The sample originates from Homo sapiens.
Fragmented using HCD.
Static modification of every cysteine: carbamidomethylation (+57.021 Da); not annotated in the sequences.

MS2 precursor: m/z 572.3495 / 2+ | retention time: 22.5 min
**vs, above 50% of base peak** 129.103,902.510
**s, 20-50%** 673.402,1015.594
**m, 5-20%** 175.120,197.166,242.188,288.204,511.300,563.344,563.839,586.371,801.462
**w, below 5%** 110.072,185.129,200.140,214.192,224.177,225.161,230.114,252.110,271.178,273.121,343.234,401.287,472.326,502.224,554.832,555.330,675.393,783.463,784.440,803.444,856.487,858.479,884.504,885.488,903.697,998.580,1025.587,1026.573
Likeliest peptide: KITQSNAILR, very high
Theoretical neutral mass: 1142.6772 Da | Mass error: +6.4 ppm | Intensity explained: 72% | Bond coverage: 9 of 9 | Measured neutral mass: 1142.684 Da | Order not shown by the fragments: none
Identified fragments: y1 = 175.120, int AI = 185.129, a2 = 214.192, b2-H2O = 224.177, b2-NH3 = 225.161, int TQ = 230.114, b2 = 242.188, y2-NH3 = 271.178, int SNA = 273.121, y2 = 288.204, b3 = 343.234, y3 = 401.287, y4 = 472.326, precursor-H2O 2+ = 563.344, precursor-NH3 2+ = 563.839, y5 = 586.371, y6 = 673.402, y7-NH3 = 784.440, y7 = 801.462, b8 = 856.487, y8-H2O = 884.504, y8-NH3 = 885.488, y8 = 902.510, y9 = 1015.594